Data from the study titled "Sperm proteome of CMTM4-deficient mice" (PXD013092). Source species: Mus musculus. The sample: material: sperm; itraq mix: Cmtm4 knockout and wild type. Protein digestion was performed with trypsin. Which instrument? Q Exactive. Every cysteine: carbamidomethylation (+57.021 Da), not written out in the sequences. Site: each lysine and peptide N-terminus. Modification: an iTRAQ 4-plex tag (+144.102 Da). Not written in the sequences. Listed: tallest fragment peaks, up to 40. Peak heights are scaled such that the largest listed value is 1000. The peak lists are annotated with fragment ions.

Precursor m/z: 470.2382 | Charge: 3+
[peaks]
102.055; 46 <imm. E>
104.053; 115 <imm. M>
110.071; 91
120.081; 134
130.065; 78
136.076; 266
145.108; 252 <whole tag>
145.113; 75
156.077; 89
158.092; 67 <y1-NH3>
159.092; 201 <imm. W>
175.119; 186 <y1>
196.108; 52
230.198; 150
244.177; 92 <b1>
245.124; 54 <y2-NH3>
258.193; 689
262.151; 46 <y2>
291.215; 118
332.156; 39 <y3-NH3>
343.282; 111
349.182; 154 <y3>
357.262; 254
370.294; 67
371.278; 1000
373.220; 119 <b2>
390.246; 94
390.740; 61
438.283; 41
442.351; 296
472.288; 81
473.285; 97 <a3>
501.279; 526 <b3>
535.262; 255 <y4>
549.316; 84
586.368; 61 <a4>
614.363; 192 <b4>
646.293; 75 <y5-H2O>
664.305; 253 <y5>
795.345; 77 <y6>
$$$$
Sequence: VEQLMEWSSR
Estimated confidence: 99%
Also possible: nothing close
Elemental formula: C58[13C]3H97N16[15N]O19S
Monoisotopic mass: 1407.6938 Da
Mass error: -0.8 ppm
Share of listed intensity explained: 43%
Bond coverage: 9 of 9
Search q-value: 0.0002
Taxon: Mus musculus